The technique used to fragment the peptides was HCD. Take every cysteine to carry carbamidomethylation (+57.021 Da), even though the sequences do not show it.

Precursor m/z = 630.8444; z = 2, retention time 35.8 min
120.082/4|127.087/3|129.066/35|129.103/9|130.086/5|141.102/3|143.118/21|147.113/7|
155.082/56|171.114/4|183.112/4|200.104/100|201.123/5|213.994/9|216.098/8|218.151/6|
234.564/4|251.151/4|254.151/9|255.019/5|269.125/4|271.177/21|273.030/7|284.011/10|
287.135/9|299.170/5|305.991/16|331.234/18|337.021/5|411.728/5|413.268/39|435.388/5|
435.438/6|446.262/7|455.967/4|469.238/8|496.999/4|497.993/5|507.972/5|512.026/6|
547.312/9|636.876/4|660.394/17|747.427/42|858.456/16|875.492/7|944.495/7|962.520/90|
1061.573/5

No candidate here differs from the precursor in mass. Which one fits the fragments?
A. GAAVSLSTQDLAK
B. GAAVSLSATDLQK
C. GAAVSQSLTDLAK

(C)

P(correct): 99%
Annotated peaks:
129.066 → b2
129.103 → y1-H2O
130.086 → y1-NH3
143.118 → internal AV-CO
147.113 → y1
171.114 → internal AV
200.104 → b3
201.123 → y2-NH3
216.098 → internal SQ
218.151 → y2
271.177 → a4
299.170 → b4
331.234 → y3
446.262 → y4
547.312 → y5
660.394 → y6
747.427 → y7
858.456 → y8-NH3
875.492 → y8
944.495 → y9-H2O
962.520 → y9
1061.573 → y10